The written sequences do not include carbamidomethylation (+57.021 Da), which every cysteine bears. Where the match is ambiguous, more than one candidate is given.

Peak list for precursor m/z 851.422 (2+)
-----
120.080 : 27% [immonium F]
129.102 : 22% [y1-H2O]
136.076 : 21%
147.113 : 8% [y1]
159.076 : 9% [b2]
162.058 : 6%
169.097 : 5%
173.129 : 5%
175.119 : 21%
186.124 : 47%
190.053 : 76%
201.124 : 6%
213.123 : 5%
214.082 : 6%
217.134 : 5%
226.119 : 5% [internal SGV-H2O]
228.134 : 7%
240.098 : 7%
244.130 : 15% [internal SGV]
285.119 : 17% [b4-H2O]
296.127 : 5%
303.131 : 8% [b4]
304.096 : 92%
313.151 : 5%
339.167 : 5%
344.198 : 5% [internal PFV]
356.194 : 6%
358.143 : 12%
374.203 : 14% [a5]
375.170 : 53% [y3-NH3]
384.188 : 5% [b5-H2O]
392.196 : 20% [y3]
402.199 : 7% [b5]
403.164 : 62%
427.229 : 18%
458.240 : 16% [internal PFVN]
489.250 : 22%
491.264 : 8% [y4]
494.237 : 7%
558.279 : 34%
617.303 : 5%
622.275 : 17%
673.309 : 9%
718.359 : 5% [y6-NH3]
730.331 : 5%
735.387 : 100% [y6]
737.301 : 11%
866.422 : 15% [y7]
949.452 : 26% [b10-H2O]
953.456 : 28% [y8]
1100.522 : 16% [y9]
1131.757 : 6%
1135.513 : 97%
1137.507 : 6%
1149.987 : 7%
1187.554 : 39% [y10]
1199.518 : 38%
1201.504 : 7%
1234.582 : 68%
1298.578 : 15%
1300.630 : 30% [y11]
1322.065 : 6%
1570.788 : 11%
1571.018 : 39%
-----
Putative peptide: ASSGVLSFSMPFVNMK
Reliability: almost certain, 99%
Next best: none in contention
Elemental formula: C76H120N18O22S2
Matched intensity: 37%
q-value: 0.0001
Protein: Putative ww domain-binding protein 2 (WBP-2) (A0A3Q0KEK9)
Precursor neutral mass: 1700.829 Da

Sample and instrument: Source organism: Schistosoma mansoni. The sample: material: esophageal fragment; time: adult, 45 days after mouse infection. The proteins were cleaved with trypsin.